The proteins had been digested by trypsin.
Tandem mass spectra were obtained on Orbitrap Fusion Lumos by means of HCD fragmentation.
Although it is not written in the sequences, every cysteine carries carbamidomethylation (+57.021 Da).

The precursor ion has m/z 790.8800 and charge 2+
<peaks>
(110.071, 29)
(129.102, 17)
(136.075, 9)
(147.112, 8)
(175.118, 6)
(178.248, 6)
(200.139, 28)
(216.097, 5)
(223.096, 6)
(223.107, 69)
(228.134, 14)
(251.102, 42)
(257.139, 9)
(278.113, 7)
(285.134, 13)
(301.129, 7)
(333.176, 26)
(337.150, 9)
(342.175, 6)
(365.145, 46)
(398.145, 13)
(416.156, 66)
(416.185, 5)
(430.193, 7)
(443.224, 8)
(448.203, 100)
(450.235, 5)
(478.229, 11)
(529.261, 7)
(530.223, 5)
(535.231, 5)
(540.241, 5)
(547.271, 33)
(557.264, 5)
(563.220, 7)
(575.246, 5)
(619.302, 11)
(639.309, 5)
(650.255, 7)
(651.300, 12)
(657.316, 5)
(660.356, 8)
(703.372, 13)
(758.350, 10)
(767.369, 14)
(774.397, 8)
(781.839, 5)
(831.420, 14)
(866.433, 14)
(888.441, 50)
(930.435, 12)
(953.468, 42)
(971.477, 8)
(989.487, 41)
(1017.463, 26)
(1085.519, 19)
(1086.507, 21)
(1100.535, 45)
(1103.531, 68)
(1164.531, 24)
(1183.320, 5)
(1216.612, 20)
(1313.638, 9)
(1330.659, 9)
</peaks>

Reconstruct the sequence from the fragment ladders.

Precursor at m/z 790.8800 and 2+, hence neutral mass 1579.745 Da.

y ladder from the C-terminus, baseline water + proton = 19.018:
y1 147.112: +128.094 = K
y? 333.176: +186.064 = a gap that may be W, or A + D, or E + G (this step gives no order)
y? 448.203: +115.027 = maybe D
y? 547.271: +99.068 = V
y? 660.356: +113.085 = L/I
y? 774.397: +114.041 = N
y? 831.420: +57.023 = G
y? 888.441: +57.021 = G
y? 989.487: +101.046 = T
y? 1103.531: +114.044 = N
y? 1216.612: +113.081 = L/I
y? 1330.659: +114.047 = N
Going from the last y ion to the whole peptide (MH+): 250.09 = a gap that may be S + Y (this step gives no order)

b fragments, read from the N-terminus, starting with one proton (1.007):
b2 251.102: +250.095 = a gap that may be S + Y (this step gives no order)
b3 365.145: +114.043 = N
b4 478.229: +113.084 = L/I

These steps get as far as (250.095 Da)NLNTGGNLV(115.027 Da)(186.064 Da)K, leaving the gaps open. L stands for leucine or isoleucine, which have the same mass.

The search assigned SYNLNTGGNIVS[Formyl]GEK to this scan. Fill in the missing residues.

SY accounts for the 250.095 gap (calc. 250.095).
S[Formyl] accounts for the 115.027 gap (calc. 115.027).
GE accounts for the 186.064 gap (calc. 186.064).
Total: 1579.748 Da calculated, 1579.745 Da from the precursor.

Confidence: 90%
Fragment ions:
y1-18	129.10
imm Y	136.08
y1	147.11
internal NL-28	200.14
internal NT	216.10
a2	223.11
internal NL	228.13
b2	251.10
internal YN	278.11
y3	333.18
a3	337.15
internal NLN	342.18
b3	365.15
y4-18	430.19
internal NLNT	443.22
y4	448.20
a4	450.24
b4	478.23
y5-18	529.26
y5	547.27
b5-17	575.25
y13-17^2	657.32
y6	660.36
y7	774.40
y8	831.42
y9	888.44
y10-18	971.48
y10	989.49
b10-17	1017.46
y11-18	1085.52
y11-17	1086.51
y11	1103.53
y12	1216.61
y13-17	1313.64
y13	1330.66